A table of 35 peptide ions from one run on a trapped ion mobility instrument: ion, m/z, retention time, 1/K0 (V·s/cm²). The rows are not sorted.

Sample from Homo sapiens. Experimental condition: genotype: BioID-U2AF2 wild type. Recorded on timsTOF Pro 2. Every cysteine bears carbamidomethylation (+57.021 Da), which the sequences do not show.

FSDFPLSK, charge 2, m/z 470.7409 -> 1/K0 0.821, RT 57.9 min
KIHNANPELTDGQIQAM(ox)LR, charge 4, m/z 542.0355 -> 1/K0 0.897, RT 49.0 min
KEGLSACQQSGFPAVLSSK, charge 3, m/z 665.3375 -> 1/K0 0.894, RT 58.2 min
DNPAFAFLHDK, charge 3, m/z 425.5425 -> 1/K0 0.777, RT 65.6 min
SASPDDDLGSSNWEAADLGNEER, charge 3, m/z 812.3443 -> 1/K0 0.973, RT 66.7 min
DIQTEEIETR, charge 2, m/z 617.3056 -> 1/K0 0.933, RT 43.1 min
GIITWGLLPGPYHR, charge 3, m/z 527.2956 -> 1/K0 0.840, RT 82.0 min
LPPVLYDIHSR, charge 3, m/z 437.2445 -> 1/K0 0.787, RT 60.1 min
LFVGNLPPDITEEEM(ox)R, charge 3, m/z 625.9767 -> 1/K0 0.905, RT 76.4 min
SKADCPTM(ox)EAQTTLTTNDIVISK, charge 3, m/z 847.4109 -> 1/K0 0.996, RT 59.3 min
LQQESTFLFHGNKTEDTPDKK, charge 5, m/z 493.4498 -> 1/K0 0.813, RT 41.7 min
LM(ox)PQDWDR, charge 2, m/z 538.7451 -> 1/K0 0.875, RT 43.0 min
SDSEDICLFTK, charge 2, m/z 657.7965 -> 1/K0 0.952, RT 61.0 min
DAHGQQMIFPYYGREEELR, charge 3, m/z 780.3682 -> 1/K0 1.016, RT 64.2 min
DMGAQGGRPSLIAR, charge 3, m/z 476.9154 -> 1/K0 0.849, RT 42.2 min
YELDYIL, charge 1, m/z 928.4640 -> 1/K0 1.159, RT 89.1 min
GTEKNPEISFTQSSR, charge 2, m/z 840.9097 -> 1/K0 1.079, RT 38.7 min
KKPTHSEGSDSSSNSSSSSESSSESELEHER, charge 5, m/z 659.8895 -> 1/K0 0.880, RT 14.1 min
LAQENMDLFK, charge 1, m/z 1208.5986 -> 1/K0 1.422, RT 63.9 min
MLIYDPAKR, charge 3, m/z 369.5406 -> 1/K0 0.773, RT 46.5 min
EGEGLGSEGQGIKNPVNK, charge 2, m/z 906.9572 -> 1/K0 1.115, RT 41.6 min
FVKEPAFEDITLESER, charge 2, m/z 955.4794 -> 1/K0 1.170, RT 67.7 min
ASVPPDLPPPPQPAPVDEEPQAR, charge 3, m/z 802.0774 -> 1/K0 0.945, RT 66.9 min
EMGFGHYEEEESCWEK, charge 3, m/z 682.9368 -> 1/K0 0.921, RT 59.0 min
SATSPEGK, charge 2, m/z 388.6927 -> 1/K0 0.745, RT 9.1 min
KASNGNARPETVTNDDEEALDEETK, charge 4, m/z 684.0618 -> 1/K0 0.981, RT 42.0 min
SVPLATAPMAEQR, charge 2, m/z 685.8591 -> 1/K0 0.997, RT 53.5 min
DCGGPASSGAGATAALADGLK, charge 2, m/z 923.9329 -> 1/K0 1.139, RT 62.8 min
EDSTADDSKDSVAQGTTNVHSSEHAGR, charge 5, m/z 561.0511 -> 1/K0 0.874, RT 23.9 min
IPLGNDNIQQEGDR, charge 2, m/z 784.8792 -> 1/K0 1.038, RT 47.2 min
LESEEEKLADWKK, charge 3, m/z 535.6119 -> 1/K0 0.853, RT 42.2 min
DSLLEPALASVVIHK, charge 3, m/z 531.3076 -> 1/K0 0.866, RT 82.8 min
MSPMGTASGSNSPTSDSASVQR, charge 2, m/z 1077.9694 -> 1/K0 1.211, RT 42.2 min
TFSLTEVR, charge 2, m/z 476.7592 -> 1/K0 0.855, RT 56.2 min
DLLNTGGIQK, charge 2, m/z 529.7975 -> 1/K0 0.900, RT 53.7 min